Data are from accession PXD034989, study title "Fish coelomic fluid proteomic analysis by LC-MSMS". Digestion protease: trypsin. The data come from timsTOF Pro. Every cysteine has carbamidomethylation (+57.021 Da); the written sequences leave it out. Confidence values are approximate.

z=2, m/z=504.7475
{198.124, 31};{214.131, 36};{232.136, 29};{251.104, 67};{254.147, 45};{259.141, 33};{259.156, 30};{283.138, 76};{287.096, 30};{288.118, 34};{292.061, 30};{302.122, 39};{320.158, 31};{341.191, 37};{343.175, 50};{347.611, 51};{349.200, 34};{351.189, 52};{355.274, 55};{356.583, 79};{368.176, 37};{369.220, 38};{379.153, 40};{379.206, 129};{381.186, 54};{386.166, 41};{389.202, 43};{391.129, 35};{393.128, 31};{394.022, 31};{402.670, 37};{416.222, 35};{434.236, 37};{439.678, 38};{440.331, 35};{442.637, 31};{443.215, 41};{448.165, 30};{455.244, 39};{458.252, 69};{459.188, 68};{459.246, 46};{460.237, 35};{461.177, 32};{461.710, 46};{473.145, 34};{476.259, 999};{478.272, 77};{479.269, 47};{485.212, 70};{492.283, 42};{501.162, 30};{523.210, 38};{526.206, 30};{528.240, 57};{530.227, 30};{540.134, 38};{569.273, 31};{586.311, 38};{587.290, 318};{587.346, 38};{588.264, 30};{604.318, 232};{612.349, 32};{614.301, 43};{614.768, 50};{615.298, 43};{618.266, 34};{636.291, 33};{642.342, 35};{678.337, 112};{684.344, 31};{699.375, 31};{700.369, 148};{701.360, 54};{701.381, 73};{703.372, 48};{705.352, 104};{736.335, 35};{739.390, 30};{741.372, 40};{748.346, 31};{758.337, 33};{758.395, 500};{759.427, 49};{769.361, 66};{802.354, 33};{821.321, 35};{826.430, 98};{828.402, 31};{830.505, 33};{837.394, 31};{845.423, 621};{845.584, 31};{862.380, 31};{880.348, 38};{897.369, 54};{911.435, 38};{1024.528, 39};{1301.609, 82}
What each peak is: y2-H2O 214.131; y2 232.136; b2 251.104; GPQ internal 283.138; y6++ 351.189; y3 379.206; y4-H2O 458.252; y4 476.259; y5-NH3 587.290; y5 604.318; y6-NH3 684.344; y6 701.381; y7-NH3 741.372; y7 758.395; y8-NH3 828.402; y8 845.423
Assignment: YSGPQPFGR (prob. 99%)
Matched intensity: 47%
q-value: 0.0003
Observed mass: 1007.480 Da
Stretches of unproven order: G8-R9